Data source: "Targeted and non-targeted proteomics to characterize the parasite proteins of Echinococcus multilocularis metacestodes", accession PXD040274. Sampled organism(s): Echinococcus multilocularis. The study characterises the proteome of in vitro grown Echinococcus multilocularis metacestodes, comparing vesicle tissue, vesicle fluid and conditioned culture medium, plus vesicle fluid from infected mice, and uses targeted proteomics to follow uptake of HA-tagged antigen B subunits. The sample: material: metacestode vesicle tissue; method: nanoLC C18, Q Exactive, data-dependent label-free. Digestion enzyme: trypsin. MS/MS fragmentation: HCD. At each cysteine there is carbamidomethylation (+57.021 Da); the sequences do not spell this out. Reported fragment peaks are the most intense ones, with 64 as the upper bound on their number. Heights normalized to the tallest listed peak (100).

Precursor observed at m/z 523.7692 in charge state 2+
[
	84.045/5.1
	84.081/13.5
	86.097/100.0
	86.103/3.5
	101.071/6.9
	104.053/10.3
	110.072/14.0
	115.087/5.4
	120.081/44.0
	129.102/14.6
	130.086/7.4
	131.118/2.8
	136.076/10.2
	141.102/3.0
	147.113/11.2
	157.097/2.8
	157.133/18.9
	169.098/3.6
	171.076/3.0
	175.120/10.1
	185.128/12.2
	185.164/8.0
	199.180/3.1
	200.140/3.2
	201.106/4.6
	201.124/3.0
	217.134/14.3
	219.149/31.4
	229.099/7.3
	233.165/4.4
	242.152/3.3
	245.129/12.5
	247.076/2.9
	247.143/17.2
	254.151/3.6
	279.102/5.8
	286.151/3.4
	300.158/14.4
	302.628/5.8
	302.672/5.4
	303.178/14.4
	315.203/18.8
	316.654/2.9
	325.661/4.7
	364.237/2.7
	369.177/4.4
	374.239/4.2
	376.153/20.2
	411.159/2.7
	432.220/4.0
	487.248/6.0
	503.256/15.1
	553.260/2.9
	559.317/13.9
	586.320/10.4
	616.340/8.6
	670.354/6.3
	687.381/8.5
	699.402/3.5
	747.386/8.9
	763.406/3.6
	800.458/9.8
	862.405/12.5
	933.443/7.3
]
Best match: LADMLAEQR
Confidence: secure, 99%
PTMs: none; Precursor error: +1.2 ppm; Protein's organism: Echinococcus multilocularis
Explained peaks: 84.05 is imm E-H2O, 86.10 is imm L/I, 101.07 is imm Q, 104.05 is imm M, 157.13 is a2, 175.12 is y1, 185.13 is b2, 286.15 is y2-NH3, 300.16 is b3, 303.18 is y2, 432.22 is y3, 503.26 is y4, 616.34 is y5, 747.39 is y6, 862.41 is y7, 933.44 is y8
Probable co-eluting peptide: VFLQGQNIK [z=2] - 147.11 is y1, 247.14 is b2, 374.24 is y3, 559.32 is y5, 687.38 is y6, 800.46 is y7